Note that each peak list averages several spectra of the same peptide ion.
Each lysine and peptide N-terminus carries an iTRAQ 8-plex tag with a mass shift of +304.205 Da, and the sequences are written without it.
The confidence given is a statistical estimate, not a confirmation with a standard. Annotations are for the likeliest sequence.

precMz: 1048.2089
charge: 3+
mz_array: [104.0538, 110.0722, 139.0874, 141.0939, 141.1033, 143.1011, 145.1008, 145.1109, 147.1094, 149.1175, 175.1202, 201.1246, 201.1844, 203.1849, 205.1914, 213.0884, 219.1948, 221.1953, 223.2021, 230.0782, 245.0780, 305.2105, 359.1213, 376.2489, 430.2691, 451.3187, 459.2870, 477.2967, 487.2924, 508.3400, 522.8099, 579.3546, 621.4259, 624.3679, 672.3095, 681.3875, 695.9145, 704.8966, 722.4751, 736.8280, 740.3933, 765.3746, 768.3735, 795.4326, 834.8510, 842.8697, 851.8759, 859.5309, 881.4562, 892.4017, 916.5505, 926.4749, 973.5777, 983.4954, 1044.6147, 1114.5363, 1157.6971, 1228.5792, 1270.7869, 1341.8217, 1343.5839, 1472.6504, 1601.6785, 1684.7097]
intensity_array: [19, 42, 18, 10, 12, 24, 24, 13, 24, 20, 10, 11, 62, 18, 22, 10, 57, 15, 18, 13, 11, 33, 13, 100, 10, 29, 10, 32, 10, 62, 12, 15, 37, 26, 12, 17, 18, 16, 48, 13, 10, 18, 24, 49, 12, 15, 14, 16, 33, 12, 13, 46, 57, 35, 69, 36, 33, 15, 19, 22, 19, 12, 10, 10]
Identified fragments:
m/z 451.3187: y1
m/z 508.3400: y2
m/z 621.4259: y3
m/z 722.4751: y4
m/z 859.5309: y5
m/z 430.2691: y5^2
m/z 916.5505: y6
m/z 973.5777: y7
m/z 487.2924: y7^2
m/z 1044.6147: y8
m/z 522.8099: y8^2
m/z 1157.6971: y9
m/z 579.3546: y9^2
m/z 1270.7869: y10
m/z 1341.8217: y11
m/z 376.2489: b1
m/z 477.2967: b2
m/z 624.3679: b3
m/z 681.3875: b4
m/z 795.4326: b5
m/z 926.4749: b6
m/z 983.4954: b7
m/z 1114.5363: b8
m/z 1228.5792: b9
m/z 1472.6504: b11
m/z 1601.6785: b12
m/z 459.2870: b2-18
m/z 201.1246: int(TV)
m/z 230.0782: int(ND)
m/z 245.0780: int(DE)
m/z 359.1213: int(NDE)
m/z 104.0538: M immonium
m/z 110.0722: H immonium
m/z 305.2105: tag ion
Candidate sequences: {"ATFGNMGMNDEETVALIAGGHTLGK": 0.99}
Chemical formula: C121[13C]14H220N36[15N]2O43S2
Theoretical neutral mass: 3141.6048 Da
Share of listed intensity explained: 63%
Bond coverage: 22 of 24
From protein: Catalase-peroxidase (katG, P13029)
Protein positions: 247-271
Protein's organism: Escherichia coli

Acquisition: The sample originates from Escherichia coli. Spectra were acquired by HCD fragmentation.